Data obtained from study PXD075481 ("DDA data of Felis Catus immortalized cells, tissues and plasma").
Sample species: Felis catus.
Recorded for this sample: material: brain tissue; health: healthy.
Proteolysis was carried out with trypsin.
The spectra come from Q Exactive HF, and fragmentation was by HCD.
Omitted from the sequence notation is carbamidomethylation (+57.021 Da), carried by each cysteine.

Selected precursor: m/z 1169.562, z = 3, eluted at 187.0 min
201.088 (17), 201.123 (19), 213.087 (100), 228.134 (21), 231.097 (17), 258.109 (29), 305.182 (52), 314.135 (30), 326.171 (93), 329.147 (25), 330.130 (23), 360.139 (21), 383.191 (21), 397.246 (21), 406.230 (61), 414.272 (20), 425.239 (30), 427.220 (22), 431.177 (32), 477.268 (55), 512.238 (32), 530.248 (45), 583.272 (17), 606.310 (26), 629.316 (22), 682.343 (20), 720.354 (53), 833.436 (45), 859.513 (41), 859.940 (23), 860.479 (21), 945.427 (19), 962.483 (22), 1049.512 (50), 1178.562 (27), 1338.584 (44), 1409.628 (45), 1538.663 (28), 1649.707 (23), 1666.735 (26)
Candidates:
- VTEEAVANMAEGLTPDLVQEACESELNEATGTK | 90%
Modifications: only the fixed ones; Calculated mass: 3505.6076 Da; Matched intensity: 88%; Organism: Felis catus; Neutral mass: 3505.664 Da; Residues the ladder does not order: V1-T2, E3-A5, A7-M9, A10-V18, G31-K33
Assigned peaks: 201.088: internal-EA, 201.123: b2, 213.087: internal-PD, 228.134: internal-VQ, 231.097: internal-TE, 258.109: internal-QE, 305.182: y3, 314.135: internal-TPD, 326.171: internal-PDL, 329.147: internal-QEA, 330.130: internal-EEA, 360.139: internal-TEE, 406.230: y4, 425.239: internal-PDLV, 427.220: internal-LTPD, 431.177: internal-TEEA, 477.268: y5, 512.238: b5-H2O, 530.248: b5, 606.310: y6, 629.316: b6, 682.343: b7-H2O, 720.354: y7, 833.436: y8, 945.427: b9, 962.483: y9, 1049.512: y10, 1178.562: y11, 1338.584: y12, 1409.628: y13, 1538.663: y14, 1649.707: y15-NH3, 1666.735: y15